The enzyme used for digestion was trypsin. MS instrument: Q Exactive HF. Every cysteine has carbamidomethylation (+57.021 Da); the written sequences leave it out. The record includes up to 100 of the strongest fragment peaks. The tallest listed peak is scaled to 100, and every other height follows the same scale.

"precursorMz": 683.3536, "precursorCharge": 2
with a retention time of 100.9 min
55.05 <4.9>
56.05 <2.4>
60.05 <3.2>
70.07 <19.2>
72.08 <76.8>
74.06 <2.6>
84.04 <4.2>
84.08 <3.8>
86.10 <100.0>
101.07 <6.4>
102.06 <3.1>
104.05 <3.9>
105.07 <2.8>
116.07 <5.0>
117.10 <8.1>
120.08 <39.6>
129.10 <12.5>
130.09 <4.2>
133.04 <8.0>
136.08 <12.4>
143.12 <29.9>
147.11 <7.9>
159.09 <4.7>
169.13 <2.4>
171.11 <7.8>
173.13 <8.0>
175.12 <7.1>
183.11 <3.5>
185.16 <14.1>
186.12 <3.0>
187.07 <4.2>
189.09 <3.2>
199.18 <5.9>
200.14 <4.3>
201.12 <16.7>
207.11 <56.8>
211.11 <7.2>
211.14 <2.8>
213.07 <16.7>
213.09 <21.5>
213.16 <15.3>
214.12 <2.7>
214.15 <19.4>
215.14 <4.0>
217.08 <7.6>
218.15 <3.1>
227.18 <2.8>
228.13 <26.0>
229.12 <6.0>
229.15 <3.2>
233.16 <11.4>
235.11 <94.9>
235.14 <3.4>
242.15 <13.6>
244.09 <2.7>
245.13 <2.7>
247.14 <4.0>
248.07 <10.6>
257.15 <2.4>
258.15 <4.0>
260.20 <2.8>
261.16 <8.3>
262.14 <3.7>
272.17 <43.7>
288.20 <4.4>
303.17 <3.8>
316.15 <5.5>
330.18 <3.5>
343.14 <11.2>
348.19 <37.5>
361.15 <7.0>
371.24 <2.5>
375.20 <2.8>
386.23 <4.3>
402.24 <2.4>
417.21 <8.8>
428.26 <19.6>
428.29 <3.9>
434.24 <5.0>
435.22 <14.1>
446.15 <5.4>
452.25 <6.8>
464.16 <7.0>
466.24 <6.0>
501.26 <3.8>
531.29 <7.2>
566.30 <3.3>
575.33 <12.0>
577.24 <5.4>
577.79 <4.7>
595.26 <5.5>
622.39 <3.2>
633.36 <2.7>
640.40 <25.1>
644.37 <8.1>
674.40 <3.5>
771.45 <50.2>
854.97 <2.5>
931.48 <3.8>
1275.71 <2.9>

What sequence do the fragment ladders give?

Neutral mass 1364.693 Da (precursor m/z 683.3536, 2+).

With water plus a proton (19.018) as the starting point, the y ladder from the C-terminus reads:
y1 175.12: +156.10 = R
y2 272.17: +97.05 = P
y3 371.24: +99.07 = V
y4 428.26: +57.02 = G
y5 575.33: +147.07 = F
y6 674.40: +99.07 = V
y7 771.45: +97.05 = P
y8 931.48: +160.03 = C(+57.02)
Subtracting the last y ion from MH+: 434.22 = an open gap

The b ladder begins at 1.007 (a proton) and is read from the N-terminus:
b2 235.11: +234.10 = a gap that may be A + Y, or F + S, or H + P (this step gives no order)
b3 348.19: +113.08 = L/I
b4 435.22: +87.03 = S
b5 595.26: +160.04 = C(+57.02)

The steps fix [gap 234.10]LSCPVFGVPR, where a mass stands for residues that they leave open. Mass does not tell L from I, so L stands for either.

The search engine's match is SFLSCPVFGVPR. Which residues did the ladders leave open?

SF weighs 234.100, for the gap of 234.10.
Total: 1364.691 Da calculated, 1364.693 Da from the precursor.

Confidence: very high
Explained peaks: 60.05 a1 | 70.07 imm. P | 72.08 imm. V | 86.10 imm. L/I | 120.08 imm. F | 133.04 imm. C(cam) | 173.13 internal-LS-CO | 175.12 y1 | 183.11 internal-LS-H2O | 201.12 internal-LS | 207.11 a2 | 233.16 internal-FL-CO | 235.11 b2 | 247.14 internal-VF | 248.07 internal-SC | 261.16 internal-FL | 272.17 y2 | 330.18 b3-H2O | 343.14 internal-LSC-H2O | 348.19 b3 | 361.15 internal-LSC | 371.24 y3 | 386.23 y7++ | 417.21 b4-H2O | 428.26 y4 | 435.22 b4 | 466.24 y8++ | 566.30 y10++ | 575.33 y5 | 577.24 b5-H2O | 595.26 b5 | 674.40 y6 | 771.45 y7 | 931.48 y8